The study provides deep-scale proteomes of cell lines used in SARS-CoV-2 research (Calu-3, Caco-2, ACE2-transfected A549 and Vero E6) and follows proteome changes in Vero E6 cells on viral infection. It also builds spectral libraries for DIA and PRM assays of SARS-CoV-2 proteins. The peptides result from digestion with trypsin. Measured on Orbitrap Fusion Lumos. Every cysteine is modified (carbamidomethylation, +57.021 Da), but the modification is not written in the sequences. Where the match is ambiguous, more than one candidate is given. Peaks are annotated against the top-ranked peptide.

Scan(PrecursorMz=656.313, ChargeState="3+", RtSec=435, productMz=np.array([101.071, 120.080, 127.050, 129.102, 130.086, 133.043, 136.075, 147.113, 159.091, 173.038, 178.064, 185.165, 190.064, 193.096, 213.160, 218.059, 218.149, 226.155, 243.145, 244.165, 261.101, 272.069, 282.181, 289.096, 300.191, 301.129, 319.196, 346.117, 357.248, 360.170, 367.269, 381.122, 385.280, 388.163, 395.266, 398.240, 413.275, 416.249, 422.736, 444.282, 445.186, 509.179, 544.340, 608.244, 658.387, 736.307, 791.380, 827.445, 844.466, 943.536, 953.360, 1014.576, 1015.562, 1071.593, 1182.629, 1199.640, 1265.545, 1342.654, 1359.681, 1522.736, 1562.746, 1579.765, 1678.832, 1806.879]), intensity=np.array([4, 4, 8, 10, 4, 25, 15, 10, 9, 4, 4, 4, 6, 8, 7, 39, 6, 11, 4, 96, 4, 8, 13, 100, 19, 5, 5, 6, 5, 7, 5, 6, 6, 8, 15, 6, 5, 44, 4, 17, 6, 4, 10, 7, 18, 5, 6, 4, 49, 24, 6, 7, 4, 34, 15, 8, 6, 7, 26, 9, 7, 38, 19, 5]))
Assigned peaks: 147.113 is y1 | 218.149 is y2 | 319.196 is y3 | 416.249 is y4 | 544.340 is y5 | 658.387 is y6 | 844.466 is y7 | 422.736 is y7^2 | 943.536 is y8 | 1014.576 is y9 | 1071.593 is y10 | 1199.640 is y11 | 1359.681 is y12 | 1522.736 is y13 | 1579.765 is y14 | 1678.832 is y15 | 1806.879 is y17 | 218.059 is b2 | 289.096 is b3 | 388.163 is b4 | 445.186 is b5 | 608.244 is b6 | 953.360 is b9 | 129.102 is y1-H2O | 130.086 is y1-NH3 | 398.240 is y4-H2O | 827.445 is y7-NH3 | 1182.629 is y11-NH3 | 1342.654 is y12-NH3 | 1562.746 is y14-NH3 | 133.043 is a1 | 190.064 is a2 | 261.101 is a3 | 360.170 is a4 | 226.155 is internal-KP | 243.145 is internal-NK | 301.129 is internal-WN | 346.117 is internal-CQG | 381.122 is internal-GYC | 509.179 is internal-GYCQ | 101.071 is immonium Q | 136.075 is immonium Y | 159.091 is immonium W
Best match: CGAVGYCQGAVWNKPTAK
Match probability: 0.99
PTMs: only the fixed ones; Monoisotopic mass: 1965.9189 Da; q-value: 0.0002